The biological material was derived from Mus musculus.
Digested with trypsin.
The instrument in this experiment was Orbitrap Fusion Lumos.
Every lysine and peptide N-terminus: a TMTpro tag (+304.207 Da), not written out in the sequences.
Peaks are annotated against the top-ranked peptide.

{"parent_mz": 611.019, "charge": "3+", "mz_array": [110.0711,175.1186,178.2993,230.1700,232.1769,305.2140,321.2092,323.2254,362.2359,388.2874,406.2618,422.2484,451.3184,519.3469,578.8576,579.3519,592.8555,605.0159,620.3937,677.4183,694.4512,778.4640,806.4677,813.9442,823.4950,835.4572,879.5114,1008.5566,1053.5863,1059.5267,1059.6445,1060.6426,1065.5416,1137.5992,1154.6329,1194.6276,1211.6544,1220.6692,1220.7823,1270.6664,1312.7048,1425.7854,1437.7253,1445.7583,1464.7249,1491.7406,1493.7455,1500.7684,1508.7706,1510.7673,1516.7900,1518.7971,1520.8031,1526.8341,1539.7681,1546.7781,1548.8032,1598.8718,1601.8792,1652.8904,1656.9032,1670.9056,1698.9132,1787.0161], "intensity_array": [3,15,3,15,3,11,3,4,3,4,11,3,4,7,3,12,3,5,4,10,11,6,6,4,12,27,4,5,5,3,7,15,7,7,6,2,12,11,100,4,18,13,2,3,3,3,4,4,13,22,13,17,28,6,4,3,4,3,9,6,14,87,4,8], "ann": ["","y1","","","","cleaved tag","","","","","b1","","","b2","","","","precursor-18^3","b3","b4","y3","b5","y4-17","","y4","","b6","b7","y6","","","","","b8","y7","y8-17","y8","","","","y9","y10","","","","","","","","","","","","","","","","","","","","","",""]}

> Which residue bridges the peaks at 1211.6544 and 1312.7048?
Measured gap 101.0504 versus residue mass 101.0477: a match to threonine (T).

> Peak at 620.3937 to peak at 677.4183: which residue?
Peak-to-peak difference 57.0246; matches glycine (G), residue mass 57.0215.

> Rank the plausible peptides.
1. TLTGTTEESKR | confident

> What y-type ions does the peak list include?
y1, y3, y4, y6, y7, y8, y9 and y10.

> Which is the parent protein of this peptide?
Collagen, type VI, alpha 3 (Col6a3, J3QQ16), residues 218 to 228.